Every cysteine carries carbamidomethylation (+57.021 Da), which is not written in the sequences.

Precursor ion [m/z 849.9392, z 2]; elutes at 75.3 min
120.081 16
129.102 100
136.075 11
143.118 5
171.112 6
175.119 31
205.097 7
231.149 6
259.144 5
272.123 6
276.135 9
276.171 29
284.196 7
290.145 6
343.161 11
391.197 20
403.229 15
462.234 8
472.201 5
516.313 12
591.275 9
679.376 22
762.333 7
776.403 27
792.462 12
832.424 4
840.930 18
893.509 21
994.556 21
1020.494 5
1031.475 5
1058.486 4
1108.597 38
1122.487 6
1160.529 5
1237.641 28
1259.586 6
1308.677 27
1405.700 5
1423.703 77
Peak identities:
mz,ion
120.081,imm(F)
136.075,imm(Y)
175.119,y1
259.144,b2-NH3
276.171,b2
290.145,y2
391.197,b3
403.229,y3
462.234,b4
516.313,y4
591.275,b5
679.376,y5
776.403,y13^2
792.462,y6
840.930,parent-H2O^2
893.509,y7
994.556,y8
1020.494,b9
1108.597,y9
1237.641,y10
1308.677,y11
1405.700,y12-H2O
1423.703,y12
Putative peptide: FKDAENTTLYILDR (0.99)
Modified residues: none | Elemental formula: C76H119N19O25 | Calculated monoisotopic mass: 1697.8625 Da | Mass error: +0.8 ppm | Explained intensity: 70% | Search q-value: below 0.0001 | Precursor neutral mass: 1697.864 Da | Residues the ladder does not order: none

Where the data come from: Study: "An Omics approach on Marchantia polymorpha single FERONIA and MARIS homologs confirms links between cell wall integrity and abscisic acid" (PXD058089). The sample material stems from Marchantia polymorpha. Recorded for this sample: run type: fraction series; material: thallus with rhizoids; pooled conditions: Tak-1, Tak-2, Mpfer-1, Mpmri-1; extract: strong cation exchange fractionation; fraction: SCX fraction 8. Enzymatic digestion was performed using trypsin. MS2 spectra: HCD, acquired on Q Exactive Plus.